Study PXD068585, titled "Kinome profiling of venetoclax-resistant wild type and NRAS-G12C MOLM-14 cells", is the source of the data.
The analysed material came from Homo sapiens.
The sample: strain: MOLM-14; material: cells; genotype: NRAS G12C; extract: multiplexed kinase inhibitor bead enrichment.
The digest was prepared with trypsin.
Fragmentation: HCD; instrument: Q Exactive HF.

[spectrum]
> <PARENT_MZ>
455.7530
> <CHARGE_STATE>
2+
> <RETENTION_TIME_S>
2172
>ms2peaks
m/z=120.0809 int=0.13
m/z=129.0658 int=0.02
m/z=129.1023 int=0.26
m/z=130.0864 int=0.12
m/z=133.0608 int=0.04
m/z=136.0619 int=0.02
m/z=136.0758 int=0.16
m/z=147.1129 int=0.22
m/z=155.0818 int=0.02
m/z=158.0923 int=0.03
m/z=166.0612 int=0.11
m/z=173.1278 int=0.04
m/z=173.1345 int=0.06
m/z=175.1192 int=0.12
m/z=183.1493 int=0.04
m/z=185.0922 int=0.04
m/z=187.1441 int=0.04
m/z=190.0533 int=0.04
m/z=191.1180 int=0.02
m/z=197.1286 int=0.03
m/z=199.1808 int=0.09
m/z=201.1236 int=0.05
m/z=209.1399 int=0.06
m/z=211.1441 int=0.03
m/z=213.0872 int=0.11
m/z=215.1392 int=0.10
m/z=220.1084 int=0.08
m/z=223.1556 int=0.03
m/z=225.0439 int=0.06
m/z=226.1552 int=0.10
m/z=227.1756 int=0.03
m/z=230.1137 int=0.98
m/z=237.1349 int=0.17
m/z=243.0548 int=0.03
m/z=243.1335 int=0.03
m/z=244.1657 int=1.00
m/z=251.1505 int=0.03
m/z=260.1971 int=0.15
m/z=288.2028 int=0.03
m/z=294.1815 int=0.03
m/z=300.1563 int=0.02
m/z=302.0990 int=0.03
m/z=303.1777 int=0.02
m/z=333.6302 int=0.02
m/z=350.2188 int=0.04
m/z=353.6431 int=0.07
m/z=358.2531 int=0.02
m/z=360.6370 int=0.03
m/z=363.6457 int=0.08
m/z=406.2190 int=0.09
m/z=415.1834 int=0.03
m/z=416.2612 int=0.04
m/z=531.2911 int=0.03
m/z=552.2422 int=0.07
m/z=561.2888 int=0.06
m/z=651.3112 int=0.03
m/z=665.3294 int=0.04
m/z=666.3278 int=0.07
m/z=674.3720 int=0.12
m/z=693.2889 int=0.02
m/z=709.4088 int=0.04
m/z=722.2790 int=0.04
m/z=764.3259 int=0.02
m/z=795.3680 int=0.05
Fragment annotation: {"y1": 147.1129, "y2": 260.1971, "y5": 561.2888, "y6": 674.3720, "y7++": 406.2190, "b2": 237.1349, "b3": 350.2188, "b6": 651.3112, "y1-H2O": 129.1023, "y1-NH3": 130.0864, "a2": 209.1399}
Candidates, best first:
  VHLGEDLK, very strong, 99%
Theoretical neutral mass: 909.4920 Da
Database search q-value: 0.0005
Residues the ladder does not order: G4-D6